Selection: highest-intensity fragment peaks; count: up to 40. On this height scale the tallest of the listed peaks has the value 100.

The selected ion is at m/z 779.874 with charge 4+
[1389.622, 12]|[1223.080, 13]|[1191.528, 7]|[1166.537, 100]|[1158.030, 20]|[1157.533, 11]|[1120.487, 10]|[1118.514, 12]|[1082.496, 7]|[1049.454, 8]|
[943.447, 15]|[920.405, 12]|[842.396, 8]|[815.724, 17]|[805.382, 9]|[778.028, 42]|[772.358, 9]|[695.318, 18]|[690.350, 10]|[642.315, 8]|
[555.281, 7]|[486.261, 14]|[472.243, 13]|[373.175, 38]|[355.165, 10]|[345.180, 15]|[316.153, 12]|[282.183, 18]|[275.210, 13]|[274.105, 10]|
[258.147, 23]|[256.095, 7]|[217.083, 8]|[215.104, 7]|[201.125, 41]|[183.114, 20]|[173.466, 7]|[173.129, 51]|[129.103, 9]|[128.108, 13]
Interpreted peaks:
  275.210 y2 +KK
  690.350 y6
  805.382 y7 +D
  920.405 y8 +D
  1049.454 y9 +E
  1120.487 y10 +A
  1191.528 y11 +A
  1389.622 y13 +PT
  695.318 y13^2
  1082.496 y20^2
  1166.537 y22^2 +PA
  778.028 y22^3
  1223.080 y23^2 +I
  815.724 y23^3
  201.125 b2 +VT
  129.103 y1-18
  1157.533 y22-18^2
  1158.030 y22-17^2
  183.114 b2-18
  282.183 b3-18
  555.281 b6-18
  173.129 a2
  215.104 internal VD
  217.083 internal DT
  256.095 internal DTG-18
  258.147 internal EK
  274.105 internal DTG
  316.153 internal TVD
  373.175 internal VDTG
  642.315 internal PASEEK
Candidate: VTVDTGVIPASEEKAETPTAAEDDNEGDKK
Confidence: 90%
Modifications: none
Monoisotopic mass: 3115.4681 Da
Bond coverage: 12 of 29
Protein: Eukaryotic translation initiation factor 5B (EIF5B, O60841)
Location: 285-314
Measured neutral mass: 3115.467 Da
Order not fixed by the main ion series: V1-T2, V3-V7, P9-A10, S11-T17, P18-T19, N25-D28

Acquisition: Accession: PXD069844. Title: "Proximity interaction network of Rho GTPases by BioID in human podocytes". Species sampled: Homo sapiens. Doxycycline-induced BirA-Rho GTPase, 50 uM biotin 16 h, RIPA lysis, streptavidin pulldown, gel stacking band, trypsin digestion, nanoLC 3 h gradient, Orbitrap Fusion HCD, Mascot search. The sample: material: immortalized podocytes, streptavidin pulldown; treatment: BioID bait Cdc42; genotype: wild type. Proteins were digested with trypsin. Spectra from Orbitrap Fusion.